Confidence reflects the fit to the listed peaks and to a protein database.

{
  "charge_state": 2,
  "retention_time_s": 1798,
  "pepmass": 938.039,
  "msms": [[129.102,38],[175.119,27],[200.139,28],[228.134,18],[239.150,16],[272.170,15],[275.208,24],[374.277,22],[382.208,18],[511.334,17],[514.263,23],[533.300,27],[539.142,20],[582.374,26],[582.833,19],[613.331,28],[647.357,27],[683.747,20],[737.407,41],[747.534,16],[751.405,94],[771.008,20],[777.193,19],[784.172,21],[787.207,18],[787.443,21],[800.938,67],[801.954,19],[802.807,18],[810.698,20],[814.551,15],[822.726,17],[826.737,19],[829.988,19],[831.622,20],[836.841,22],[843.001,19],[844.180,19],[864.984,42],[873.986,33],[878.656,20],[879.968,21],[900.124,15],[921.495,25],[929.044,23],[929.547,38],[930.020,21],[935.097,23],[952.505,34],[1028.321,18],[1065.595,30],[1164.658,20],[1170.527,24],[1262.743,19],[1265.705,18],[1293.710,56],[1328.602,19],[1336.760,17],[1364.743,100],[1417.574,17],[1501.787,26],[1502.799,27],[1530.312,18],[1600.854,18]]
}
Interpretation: VREEVPLELVEAHVKK
Match probability: 0.99
Other possibilities: none found
Mods: none | Monoisotopic mass: 1874.0625 Da | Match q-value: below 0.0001 | From protein: SWI/SNF complex subunit SMARCC1 (SMARCC1, Q92922) | Protein positions: 725-740 | Taxon: Homo sapiens | Order not fixed by the main ion series: V1-E4, P6-E8
Annotated peaks:
275.208 y2
374.277 y3
511.334 y4
582.374 y5
1262.743 y11
514.263 b4
613.331 b5
952.505 b8
1065.595 b9
533.300 b9^2
1164.658 b10
582.833 b10^2
1293.710 b11
647.357 b11^2
1364.743 b12
1501.787 b13
751.405 b13^2
1600.854 b14
800.938 b14^2
864.984 b15^2
129.102 y1-H2O
239.150 b2-NH3
1265.705 a11
929.044 p-H2O^2
929.547 p-H2O^2 isotope
1502.799 b13 isotope

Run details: In terms of species, the sample is from Homo sapiens. The sample: strain: HEK293T; material: cells; treatment: paclitaxel (mitotic arrest); time: mitosis; medium: DMEM with 10% fetal bovine serum; extract: anti-FLAG immunoprecipitation, in-gel digest. The protein sample was treated with trypsin for digestion. Recorded with HCD fragmentation (instrument: Q Exactive HF).